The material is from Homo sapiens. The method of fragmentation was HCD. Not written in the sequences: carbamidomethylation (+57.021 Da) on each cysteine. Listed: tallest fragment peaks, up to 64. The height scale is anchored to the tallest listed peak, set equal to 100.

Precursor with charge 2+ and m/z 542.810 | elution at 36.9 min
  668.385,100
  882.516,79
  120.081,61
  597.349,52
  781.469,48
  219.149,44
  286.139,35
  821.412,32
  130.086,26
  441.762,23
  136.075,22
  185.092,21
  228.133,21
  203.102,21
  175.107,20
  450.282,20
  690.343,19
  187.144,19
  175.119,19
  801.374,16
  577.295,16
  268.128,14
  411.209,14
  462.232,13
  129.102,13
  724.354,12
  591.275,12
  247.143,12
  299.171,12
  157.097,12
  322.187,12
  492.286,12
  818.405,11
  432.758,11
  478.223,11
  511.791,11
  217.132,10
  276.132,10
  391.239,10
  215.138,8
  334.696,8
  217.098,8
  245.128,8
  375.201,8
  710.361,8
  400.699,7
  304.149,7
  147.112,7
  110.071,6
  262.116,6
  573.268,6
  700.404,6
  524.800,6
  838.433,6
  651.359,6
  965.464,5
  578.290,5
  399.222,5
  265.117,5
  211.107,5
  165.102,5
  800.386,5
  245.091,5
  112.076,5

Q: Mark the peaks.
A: {"175.119": "y1 +R", "322.187": "y2 +F", "450.282": "y3 +K", "597.349": "y4 +F", "668.385": "y5 +A", "334.696": "y5(2+)", "781.469": "y6 +L", "391.239": "y6(2+)", "882.516": "y7 +T", "441.762": "y7(2+)", "492.286": "y8(2+) +T", "203.102": "b2 +TT", "304.149": "b3 +T", "651.359": "y5-NH3", "432.758": "y7-H2O(2+)", "185.092": "b2-H2O", "286.139": "b3-H2O", "399.222": "b4-H2O", "175.107": "a2", "187.144": "internal-TL-CO", "215.138": "internal-TL", "120.081": "Imm-F"}

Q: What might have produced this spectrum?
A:
1. TTTLAFKFR - high